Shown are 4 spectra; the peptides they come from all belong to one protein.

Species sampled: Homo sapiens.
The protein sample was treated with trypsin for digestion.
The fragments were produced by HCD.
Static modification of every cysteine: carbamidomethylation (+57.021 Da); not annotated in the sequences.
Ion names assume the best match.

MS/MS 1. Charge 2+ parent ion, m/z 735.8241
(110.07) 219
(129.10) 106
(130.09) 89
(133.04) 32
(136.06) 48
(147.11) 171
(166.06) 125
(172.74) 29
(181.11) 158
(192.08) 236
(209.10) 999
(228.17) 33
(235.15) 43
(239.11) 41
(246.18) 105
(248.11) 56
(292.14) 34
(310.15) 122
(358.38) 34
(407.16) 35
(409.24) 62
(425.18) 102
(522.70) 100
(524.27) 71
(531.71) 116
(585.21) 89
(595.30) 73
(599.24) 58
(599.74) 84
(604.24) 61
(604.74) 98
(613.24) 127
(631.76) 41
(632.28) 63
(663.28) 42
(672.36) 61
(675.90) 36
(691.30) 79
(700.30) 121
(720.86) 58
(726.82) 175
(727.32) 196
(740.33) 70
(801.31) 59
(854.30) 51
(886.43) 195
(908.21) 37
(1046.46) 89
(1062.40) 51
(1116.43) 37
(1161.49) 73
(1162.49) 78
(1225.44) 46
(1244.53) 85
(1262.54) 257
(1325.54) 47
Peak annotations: {"y1 +K": 147.11, "y2 +V": 246.18, "y3 +Y": 409.24, "y4 +D": 524.27, "y5 +A": 595.30, "y8 +PGH": 886.43, "y9 +C": 1046.46, "y10 +D": 1161.49, "y11 +T": 1262.54, "y12^2 +H": 700.30, "b2 +AH": 209.10, "b3 +T": 310.15, "b4 +D": 425.18, "b5 +C": 585.21, "b10": 1062.40, "b10^2": 531.71, "b11^2 +Y": 613.24, "y1-H2O": 129.10, "y1-NH3": 130.09, "y2-H2O": 228.17, "y11-H2O": 1244.53, "y12-H2O^2": 691.30, "b3-H2O": 292.14, "b4-H2O": 407.16, "b10-H2O^2": 522.70, "b11-H2O^2": 604.24, "a2": 181.11, "parent-H2O^2": 726.82, "parent-NH3^2": 727.32, "internal HT": 239.11, "immonium H": 110.07, "immonium C(cam)": 133.04, "y10 iso1": 1162.49}
Peptide: AHTDCPGHADYVK
Match probability: 0.99

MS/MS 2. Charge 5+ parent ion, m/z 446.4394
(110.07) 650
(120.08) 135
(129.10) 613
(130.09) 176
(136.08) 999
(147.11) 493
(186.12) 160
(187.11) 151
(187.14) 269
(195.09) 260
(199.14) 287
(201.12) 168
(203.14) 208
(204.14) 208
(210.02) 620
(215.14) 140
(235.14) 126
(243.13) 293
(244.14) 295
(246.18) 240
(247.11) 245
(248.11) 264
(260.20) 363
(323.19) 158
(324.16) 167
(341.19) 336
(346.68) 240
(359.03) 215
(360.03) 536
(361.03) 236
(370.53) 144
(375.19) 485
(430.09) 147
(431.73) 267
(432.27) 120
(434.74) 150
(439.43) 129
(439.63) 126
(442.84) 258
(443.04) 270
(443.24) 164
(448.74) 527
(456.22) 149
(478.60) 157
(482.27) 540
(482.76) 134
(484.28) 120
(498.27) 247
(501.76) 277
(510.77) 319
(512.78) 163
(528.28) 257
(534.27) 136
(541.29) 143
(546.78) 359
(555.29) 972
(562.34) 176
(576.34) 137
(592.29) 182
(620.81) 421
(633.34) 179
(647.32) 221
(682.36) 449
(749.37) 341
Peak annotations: {"y1 +K": 147.11, "y2 +G": 204.14, "y3 +H": 341.19, "y4 +D": 456.22, "y5 +V": 555.29, "y6^2 +H": 346.68, "y7 +G": 749.37, "y7^2": 375.19, "y8^2 +I": 431.73, "y10^2 +GT": 510.77, "b4": 534.27, "b7^2 +KPH": 448.74, "b8^2 +V": 498.27, "b9^3 +N": 370.53, "b11^2 +VG": 633.34, "y1-H2O": 129.10, "y1-NH3": 130.09, "y2-H2O": 186.12, "y2-NH3": 187.11, "y10-H2O^2": 501.76, "b9-NH3^2": 546.78, "a2": 235.14, "parent-H2O^5": 442.84, "parent-NH3^5": 443.04, "internal TI-CO": 187.14, "internal GH": 195.09, "internal TI": 215.14, "immonium H": 110.07, "immonium Y": 136.08, "parent-NH3^5 iso1": 443.24}
Peptide: YVRDKPHVNVGTIGHVDHGK
Match probability: 0.99

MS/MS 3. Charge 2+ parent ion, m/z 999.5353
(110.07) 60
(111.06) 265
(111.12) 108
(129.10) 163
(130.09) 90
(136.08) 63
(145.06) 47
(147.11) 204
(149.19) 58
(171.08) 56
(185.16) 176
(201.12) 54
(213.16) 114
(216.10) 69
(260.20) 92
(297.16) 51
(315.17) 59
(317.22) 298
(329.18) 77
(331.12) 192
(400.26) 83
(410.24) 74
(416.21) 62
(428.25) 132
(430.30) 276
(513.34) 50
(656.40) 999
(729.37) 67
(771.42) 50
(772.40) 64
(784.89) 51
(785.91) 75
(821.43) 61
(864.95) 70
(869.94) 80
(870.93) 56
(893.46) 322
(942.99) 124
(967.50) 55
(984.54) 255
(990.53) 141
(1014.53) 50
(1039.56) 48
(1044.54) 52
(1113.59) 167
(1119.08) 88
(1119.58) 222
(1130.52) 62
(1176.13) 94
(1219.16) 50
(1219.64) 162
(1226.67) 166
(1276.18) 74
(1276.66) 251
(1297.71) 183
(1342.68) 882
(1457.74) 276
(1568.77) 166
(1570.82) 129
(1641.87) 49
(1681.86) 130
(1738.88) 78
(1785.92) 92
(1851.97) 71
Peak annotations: {"y1 +K": 147.11, "y2 +L": 260.20, "y3 +G": 317.22, "y4 +L": 430.30, "y6 +PE": 656.40, "y7 +D": 771.42, "y9 +GR": 984.54, "y10 +E": 1113.59, "y11 +L": 1226.67, "y12 +A": 1297.71, "y13 +C": 1457.74, "y13^2": 729.37, "y14 +L": 1570.82, "y14^2": 785.91, "y15 +A": 1641.87, "y15^2": 821.43, "y16^2 +S": 864.95, "y17 +G": 1785.92, "y17^2": 893.46, "y18^2 +V": 942.99, "b2 +IV": 213.16, "b5 +GSA": 428.25, "b8 +LCA": 772.40, "b10 +LE": 1014.53, "b13 +GRD": 1342.68, "b15 +PE": 1568.77, "b15^2": 784.89, "b16 +L": 1681.86, "b17 +G": 1738.88, "b17^2": 869.94, "b18 +L": 1851.97, "y1-H2O": 129.10, "y1-NH3": 130.09, "b5-H2O": 410.24, "a2": 185.16, "a5": 400.26, "parent-H2O^2": 990.53, "internal GS": 145.06, "internal GSA": 216.10, "internal VGSA": 315.17, "internal GSAL": 329.18}
Peptide: IVGSALCALEGRDPELGLK
Match probability: 0.99

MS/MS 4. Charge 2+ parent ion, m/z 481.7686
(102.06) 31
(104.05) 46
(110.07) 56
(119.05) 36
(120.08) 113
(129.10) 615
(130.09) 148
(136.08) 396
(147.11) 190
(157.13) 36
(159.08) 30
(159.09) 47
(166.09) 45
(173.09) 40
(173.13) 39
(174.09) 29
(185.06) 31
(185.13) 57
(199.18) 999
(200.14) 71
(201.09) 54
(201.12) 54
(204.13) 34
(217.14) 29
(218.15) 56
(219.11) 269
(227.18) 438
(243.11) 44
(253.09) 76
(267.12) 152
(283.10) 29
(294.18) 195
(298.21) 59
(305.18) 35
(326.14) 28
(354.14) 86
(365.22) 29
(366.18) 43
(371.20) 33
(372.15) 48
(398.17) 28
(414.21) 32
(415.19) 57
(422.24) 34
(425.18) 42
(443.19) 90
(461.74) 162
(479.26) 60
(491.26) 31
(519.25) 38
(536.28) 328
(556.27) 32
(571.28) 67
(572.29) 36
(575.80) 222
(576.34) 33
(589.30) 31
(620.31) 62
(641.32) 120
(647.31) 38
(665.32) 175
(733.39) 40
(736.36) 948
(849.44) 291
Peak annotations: {"y1 +F": 166.09, "y2 +K": 294.18, "y3 +A": 365.22, "y4 +G": 422.24, "y5 +G": 479.26, "y6 +G": 536.28, "y7 +E": 665.32, "y8 +A": 736.36, "y9 +L": 849.44, "b2 +IL": 227.18, "b3 +A": 298.21, "y6-NH3": 519.25, "y7-H2O": 647.31, "a2": 199.18, "internal LA-CO": 157.13, "internal AE-CO": 173.09, "internal LA": 185.13, "internal AK": 200.14, "internal AE": 201.09, "internal GGGA": 243.11, "immonium E": 102.06, "immonium F": 120.08}
Peptide: ILAEGGGAKF
Match probability: 0.99

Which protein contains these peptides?
Elongation factor Tu, mitochondrial (TUFM, P49411).

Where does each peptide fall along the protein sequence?
YVRDKPHVNVGTIGHVDHGK (54-73), ILAEGGGAKF (83-92), AHTDCPGHADYVK (126-138), IVGSALCALEGRDPELGLK (219-237).

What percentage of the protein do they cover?
14% (62 of 455 residues).